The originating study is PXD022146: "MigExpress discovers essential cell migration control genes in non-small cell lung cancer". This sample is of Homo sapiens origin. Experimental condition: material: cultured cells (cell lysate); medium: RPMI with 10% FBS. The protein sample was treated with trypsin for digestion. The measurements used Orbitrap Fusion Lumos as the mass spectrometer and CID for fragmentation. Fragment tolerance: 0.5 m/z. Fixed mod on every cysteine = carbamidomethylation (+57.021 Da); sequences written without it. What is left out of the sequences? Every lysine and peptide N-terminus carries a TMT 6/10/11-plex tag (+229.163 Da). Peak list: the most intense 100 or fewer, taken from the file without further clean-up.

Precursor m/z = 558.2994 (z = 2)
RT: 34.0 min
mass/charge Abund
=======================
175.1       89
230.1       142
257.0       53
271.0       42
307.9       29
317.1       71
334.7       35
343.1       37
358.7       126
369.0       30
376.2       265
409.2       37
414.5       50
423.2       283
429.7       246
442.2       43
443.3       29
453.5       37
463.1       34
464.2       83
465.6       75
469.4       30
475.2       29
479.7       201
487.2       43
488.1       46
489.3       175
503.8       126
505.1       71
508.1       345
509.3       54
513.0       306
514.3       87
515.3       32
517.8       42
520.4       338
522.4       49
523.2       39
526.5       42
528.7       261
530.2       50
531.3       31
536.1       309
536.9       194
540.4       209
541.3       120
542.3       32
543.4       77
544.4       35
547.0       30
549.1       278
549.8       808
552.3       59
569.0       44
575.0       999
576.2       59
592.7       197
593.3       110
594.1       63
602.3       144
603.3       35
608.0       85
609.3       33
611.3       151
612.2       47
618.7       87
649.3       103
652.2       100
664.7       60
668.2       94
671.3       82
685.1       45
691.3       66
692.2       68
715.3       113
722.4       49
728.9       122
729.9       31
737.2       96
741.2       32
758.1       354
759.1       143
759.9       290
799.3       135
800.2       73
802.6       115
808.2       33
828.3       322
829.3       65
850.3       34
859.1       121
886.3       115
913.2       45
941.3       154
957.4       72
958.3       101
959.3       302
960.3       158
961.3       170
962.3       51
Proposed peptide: SFFGCLR
Probability correct: 99%
Modified residues: only the fixed ones | Elemental formula: C48[13C]4H79N12[15N]O12S | Calculated monoisotopic mass: 1114.5796 Da | Precursor error: +4.1 ppm | Explained intensity: 13% | Bonds covered: 6 of 6 | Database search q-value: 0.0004 | Measured neutral mass: 1114.584 Da | Residues the ladder does not order: none
Interpreted peaks: y1+ (175.1), y4+ (505.1), y5+ (652.2), y6+ (799.3), b1+ (317.1), b2+ (464.2), b3+ (611.3), b4+ (668.2), b5+ (828.3), b6+ (941.3), y4-NH3+ (488.1), b3-H2O+ (593.3), b3+ M+1 (612.2), y6+ M+1 (800.2), b5+ M+1 (829.3)